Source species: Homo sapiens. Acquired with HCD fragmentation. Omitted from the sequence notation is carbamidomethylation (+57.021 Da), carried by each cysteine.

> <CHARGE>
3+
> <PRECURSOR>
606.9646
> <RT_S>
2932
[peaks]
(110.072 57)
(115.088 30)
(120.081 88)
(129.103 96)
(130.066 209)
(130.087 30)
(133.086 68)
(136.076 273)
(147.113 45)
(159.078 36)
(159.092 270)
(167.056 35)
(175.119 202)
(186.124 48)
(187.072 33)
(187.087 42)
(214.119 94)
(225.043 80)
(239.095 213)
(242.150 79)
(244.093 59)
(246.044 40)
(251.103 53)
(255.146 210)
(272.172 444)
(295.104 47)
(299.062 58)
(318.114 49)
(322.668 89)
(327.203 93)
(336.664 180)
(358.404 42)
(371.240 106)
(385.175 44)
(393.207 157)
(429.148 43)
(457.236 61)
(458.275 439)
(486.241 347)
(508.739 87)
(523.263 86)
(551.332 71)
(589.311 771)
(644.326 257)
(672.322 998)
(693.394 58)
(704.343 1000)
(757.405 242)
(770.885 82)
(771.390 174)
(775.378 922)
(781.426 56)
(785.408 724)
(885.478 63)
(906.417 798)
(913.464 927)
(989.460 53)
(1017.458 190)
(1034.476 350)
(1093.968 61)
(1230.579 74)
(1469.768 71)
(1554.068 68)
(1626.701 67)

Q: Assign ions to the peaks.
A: 175.119 y1, 272.172 y2, 371.240 y3, 186.124 y3^2+, 458.275 y4, 589.311 y5, 704.343 y6, 775.378 y7, 906.417 y8, 1034.476 y9, 486.241 b4, 672.322 b5, 336.664 b5^2+, 785.408 b6, 393.207 b6^2+, 913.464 b7, 457.236 b7^2+, 1230.579 b10, 255.146 y2-17, 1017.458 y9-17, 508.739 y9-18^2+, 644.326 a5, 159.078 internal AD-28, 187.072 internal AD, 242.150 internal LQ, 318.114 internal MAD, 159.092 imm W

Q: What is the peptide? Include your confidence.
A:
#1 RQNSWLQMADMSVPR | high

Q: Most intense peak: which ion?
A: m/z 704.343: y6, the last 6 residues (DMSVPR), charge 1+.

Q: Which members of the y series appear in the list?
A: y1, y2, y3, y4, y5, y6, y7, y8 and y9.